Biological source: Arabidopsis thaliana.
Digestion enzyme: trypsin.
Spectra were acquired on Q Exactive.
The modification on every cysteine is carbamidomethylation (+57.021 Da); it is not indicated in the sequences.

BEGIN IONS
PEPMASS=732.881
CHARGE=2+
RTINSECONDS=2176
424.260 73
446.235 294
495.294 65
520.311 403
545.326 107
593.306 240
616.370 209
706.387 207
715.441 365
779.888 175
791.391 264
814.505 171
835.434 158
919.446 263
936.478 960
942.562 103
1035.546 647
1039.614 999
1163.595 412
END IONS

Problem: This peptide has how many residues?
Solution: Length: 13 residues.

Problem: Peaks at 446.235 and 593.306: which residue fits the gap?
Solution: Difference 147.071, in line with phenylalanine (F) (residue mass 147.068).

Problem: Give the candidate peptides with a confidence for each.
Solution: VAMQVTELFPSSR, 0.99

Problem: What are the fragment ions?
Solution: 446.24: y4, 593.31: y5, 706.39: y6, 835.43: y7, 936.48: y8, 1035.55: y9, 1163.60: y10, 919.45: y8-NH3

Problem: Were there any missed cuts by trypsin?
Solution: No.

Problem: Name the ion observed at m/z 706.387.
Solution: m/z 706.387 represents y6, namely the last 6 residues (LFPSSR), charge 1+.

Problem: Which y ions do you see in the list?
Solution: y4, y5, y6, y7, y8, y9 and y10.

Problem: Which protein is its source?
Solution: Zeta-carotene desaturase, chloroplastic/chromoplastic (ZDS1, Q38893), residues 452 to 464 (not unique: other genes encoding it, 1).